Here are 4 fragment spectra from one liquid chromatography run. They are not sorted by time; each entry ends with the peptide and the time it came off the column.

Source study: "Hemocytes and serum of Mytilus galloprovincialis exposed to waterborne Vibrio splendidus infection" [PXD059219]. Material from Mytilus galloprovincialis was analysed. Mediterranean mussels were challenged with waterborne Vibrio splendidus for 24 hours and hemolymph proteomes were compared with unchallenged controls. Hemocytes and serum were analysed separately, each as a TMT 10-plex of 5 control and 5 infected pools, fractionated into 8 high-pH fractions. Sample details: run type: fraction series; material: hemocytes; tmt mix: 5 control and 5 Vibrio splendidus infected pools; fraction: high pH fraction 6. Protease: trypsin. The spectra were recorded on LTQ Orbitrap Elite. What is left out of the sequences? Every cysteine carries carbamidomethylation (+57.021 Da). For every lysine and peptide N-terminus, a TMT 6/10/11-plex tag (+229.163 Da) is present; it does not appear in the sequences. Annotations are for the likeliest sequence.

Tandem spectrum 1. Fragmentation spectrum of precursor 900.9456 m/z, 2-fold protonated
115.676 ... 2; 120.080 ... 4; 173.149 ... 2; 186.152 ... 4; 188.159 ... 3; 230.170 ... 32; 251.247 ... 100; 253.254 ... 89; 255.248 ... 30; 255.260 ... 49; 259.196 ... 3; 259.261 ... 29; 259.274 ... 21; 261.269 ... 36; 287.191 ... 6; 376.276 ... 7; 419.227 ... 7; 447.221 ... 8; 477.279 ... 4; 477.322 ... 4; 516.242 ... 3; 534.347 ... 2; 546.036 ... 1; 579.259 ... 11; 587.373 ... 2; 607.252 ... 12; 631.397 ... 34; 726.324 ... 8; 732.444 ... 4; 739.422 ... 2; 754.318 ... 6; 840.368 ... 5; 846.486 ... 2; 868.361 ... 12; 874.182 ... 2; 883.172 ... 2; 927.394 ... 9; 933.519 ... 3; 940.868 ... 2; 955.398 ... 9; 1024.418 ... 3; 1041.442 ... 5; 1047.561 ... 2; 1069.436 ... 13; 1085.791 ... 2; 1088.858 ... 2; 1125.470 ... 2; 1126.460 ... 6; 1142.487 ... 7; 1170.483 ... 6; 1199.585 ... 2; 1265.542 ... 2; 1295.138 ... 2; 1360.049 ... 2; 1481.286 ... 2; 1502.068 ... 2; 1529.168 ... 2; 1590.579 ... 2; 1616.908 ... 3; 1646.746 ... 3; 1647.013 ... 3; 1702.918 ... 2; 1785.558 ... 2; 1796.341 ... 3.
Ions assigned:
* 376.276 = y1
* 477.322 = y2
* 534.347 = y3
* 631.397 = y4
* 732.444 = y5
* 846.486 = y6
* 933.519 = y7
* 1047.561 = y8
* 287.191 = b1
* 447.221 = b2
* 607.252 = b3
* 754.318 = b4
* 868.361 = b5
* 955.398 = b6
* 1069.436 = b7
* 1170.483 = b8
* 259.196 = a1
* 419.227 = a2
* 579.259 = a3
* 726.324 = a4
* 840.368 = a5
* 927.394 = a6
* 1041.442 = a7
* 1142.487 = a8
* 120.080 = imm(F)
* 230.170 = intact tag
Call: GCCFNSNTPGTK
Estimated confidence: 0.99
RT: 70.3 min

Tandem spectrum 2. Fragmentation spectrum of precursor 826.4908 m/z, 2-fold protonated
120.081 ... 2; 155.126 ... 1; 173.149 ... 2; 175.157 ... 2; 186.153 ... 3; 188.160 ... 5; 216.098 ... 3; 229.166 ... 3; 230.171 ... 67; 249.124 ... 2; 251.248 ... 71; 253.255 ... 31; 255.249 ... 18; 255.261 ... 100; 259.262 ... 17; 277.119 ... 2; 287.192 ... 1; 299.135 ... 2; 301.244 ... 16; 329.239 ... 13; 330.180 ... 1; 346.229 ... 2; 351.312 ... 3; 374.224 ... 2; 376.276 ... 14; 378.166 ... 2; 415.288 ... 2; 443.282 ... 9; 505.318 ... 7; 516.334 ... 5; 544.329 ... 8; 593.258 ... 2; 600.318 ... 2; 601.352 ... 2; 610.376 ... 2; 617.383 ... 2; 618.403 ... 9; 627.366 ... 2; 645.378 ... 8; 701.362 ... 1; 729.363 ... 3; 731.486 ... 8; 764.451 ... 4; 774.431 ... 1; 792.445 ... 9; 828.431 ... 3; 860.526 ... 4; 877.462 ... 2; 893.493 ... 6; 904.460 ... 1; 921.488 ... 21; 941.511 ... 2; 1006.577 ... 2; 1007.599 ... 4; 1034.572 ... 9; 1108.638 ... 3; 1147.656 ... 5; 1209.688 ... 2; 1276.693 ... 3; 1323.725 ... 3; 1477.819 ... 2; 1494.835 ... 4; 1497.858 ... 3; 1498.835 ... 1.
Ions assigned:
* 376.276 = y1
* 505.318 = y2
* 618.403 = y3
* 731.486 = y4
* 860.526 = y5
* 1007.599 = y6
* 1108.638 = y7
* 1209.688 = y8
* 1323.725 = y9
* 329.239 = b1
* 443.282 = b2
* 544.329 = b3
* 645.378 = b4
* 792.445 = b5
* 921.488 = b6
* 1034.572 = b7
* 1147.656 = b8
* 1276.693 = b9
* 627.366 = b4-H2O
* 774.431 = b5-H2O
* 904.460 = b6-NH3
* 301.244 = a1
* 415.288 = a2
* 516.334 = a3
* 617.383 = a4
* 764.451 = a5
* 893.493 = a6
* 1006.577 = a7
* 378.166 = internal-TFE
* 120.081 = imm(F)
* 230.171 = intact tag
Call: VNTTFELLEK
Estimated confidence: 0.99
RT: 142.7 min

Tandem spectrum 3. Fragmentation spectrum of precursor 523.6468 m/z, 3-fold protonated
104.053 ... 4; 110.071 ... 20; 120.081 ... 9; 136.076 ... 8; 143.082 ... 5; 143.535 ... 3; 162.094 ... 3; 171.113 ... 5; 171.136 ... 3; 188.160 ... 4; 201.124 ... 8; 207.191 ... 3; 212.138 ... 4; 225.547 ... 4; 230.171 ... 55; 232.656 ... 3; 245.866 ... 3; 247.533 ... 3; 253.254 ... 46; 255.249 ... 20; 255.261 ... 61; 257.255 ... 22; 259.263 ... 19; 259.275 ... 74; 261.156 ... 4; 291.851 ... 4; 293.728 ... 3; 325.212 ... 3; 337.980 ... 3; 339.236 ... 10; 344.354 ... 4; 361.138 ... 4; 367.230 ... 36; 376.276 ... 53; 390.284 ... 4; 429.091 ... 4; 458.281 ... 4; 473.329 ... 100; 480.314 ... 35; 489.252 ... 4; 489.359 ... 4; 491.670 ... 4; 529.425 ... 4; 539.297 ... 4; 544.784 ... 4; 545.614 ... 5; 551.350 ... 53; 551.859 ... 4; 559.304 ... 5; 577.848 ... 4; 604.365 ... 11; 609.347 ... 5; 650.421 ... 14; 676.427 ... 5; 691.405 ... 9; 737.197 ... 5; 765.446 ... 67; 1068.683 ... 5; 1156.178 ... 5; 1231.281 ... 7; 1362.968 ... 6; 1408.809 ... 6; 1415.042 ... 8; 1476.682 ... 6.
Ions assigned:
* 376.276 = y1
* 473.329 = y2
* 604.365 = y3
* 691.405 = y4
* 367.230 = b1
* 480.314 = b2
* 551.350 = b3
* 650.421 = b4
* 765.446 = b5
* 339.236 = a1
* 171.113 = internal-AV
* 201.124 = internal-IS
* 104.053 = imm(M)
* 110.071 = imm(H)
* 230.171 = intact tag
Call: HLAVDISMPK
Estimated confidence: 0.99
RT: 106.7 min

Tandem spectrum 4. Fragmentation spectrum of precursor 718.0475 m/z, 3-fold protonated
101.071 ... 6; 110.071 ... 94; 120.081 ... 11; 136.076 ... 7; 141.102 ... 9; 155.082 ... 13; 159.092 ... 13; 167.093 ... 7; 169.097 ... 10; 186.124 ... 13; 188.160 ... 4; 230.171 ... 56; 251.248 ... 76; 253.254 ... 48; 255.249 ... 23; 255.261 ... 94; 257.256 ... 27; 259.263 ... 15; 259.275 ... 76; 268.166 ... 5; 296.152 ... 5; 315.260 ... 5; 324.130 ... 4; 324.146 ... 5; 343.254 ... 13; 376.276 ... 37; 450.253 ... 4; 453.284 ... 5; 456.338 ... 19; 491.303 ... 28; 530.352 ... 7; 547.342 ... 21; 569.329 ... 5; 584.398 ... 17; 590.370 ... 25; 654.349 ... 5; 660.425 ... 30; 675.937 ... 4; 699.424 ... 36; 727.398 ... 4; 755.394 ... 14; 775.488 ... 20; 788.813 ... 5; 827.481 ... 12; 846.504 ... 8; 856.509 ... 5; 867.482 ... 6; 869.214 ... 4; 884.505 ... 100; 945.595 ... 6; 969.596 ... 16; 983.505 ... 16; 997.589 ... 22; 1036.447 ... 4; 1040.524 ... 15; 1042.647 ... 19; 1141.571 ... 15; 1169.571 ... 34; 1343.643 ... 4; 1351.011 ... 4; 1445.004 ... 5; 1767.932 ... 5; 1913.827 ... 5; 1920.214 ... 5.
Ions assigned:
* 376.276 = y1
* 547.342 = y3
* 660.425 = y4
* 846.504 = y5
* 450.253 = b2
* 654.349 = b4
* 755.394 = b5
* 983.505 = b7
* 1040.524 = b8
* 1169.571 = b9
* 569.329 = a3
* 727.398 = a5
* 1141.571 = a9
* 324.130 = internal-GEH
* 110.071 = imm(H)
* 120.081 = imm(F)
* 136.076 = imm(Y)
* 159.092 = imm(W)
* 230.171 = intact tag
Call: YGFGTLDGEHWLGNK
Estimated confidence: 0.99
RT: 138.3 min